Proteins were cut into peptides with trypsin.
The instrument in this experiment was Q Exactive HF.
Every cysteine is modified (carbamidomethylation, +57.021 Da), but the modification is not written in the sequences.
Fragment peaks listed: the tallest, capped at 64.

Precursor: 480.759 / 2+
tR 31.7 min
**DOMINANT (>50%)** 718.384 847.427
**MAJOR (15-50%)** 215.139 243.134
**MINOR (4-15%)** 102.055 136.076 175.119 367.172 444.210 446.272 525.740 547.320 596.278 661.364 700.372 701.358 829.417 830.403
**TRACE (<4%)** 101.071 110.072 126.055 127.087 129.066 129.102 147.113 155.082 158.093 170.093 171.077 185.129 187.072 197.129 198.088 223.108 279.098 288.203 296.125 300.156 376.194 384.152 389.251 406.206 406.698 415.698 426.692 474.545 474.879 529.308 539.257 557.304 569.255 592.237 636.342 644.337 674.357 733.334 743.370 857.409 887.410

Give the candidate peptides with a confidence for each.
IEGNTGTIR
Reliability: 99%

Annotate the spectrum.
{"102.055": "E immonium", "158.093": "y1-NH3", "175.119": "y1", "187.072": "internal EG", "215.139": "a2", "243.134": "b2", "288.203": "y2", "300.156": "b3", "389.251": "y3", "446.272": "y4", "529.308": "y5-H2O", "547.320": "y5", "644.337": "y6-NH3", "661.364": "y6", "700.372": "y7-H2O", "701.358": "y7-NH3", "718.384": "y7", "829.417": "y8-H2O", "830.403": "y8-NH3", "847.427": "y8"}